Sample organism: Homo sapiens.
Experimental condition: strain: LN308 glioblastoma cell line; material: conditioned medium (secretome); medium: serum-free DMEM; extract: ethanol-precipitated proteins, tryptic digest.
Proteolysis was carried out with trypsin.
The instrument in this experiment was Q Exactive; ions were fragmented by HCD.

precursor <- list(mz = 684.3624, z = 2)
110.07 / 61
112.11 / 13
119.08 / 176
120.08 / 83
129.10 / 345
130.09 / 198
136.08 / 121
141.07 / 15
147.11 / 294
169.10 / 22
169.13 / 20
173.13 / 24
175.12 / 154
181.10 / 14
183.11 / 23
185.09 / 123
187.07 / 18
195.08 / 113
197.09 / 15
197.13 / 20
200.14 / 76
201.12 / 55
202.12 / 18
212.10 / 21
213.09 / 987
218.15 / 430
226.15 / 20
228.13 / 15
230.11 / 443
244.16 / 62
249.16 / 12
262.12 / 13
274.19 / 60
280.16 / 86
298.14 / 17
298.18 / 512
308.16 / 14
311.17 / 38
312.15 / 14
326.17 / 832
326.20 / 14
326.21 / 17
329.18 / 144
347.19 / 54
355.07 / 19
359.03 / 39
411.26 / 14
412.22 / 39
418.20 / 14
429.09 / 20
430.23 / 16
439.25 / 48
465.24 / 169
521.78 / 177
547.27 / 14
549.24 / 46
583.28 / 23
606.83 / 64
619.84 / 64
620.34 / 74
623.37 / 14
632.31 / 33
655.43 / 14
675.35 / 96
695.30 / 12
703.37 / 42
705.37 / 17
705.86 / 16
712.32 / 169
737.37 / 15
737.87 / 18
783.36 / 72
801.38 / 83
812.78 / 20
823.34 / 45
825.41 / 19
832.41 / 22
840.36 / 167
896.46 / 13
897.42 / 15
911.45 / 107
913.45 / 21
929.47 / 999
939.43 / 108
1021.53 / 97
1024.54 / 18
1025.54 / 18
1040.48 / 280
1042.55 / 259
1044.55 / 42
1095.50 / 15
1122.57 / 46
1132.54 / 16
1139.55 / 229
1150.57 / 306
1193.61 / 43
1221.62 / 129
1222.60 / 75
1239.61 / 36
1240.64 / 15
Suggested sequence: [Delta:H(2)C(2)]-EGILPERAEEAK 0.85 / none of these 0.15
Calculated monoisotopic mass: 1366.7092 Da
Intensity explained: 65%
Bonds covered: 10 of 11
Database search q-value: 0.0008
Source protein: Alpha-endosulfine (ENSA, O43768)
Protein positions: 25-36
Taxon: Homo sapiens
Observed mass: 1366.710 Da
Peak annotations: y1-H2O 129.10; y1-NH3 130.09; y1 147.11; a2 185.09; b2-H2O 195.08; y2-H2O 200.14; y2-NH3 201.12; b2 213.09; y2 218.15; a3 298.18; b3-H2O 308.16; b3 326.17; y3-H2O 329.18; y3 347.19; a4 411.26; b4 439.25; y8++ 465.24; y9++ 521.78; y5 547.27; internal PERAE 583.28; y11++ 606.83; prec-H2O++ 675.35; y6 703.37; y7 832.41; y8-H2O 911.45; y8 929.47; b9 1021.53; y9-H2O 1024.54; y9-H2O isotope 1025.54; y9 1042.55; b10 1150.57; b11 1221.62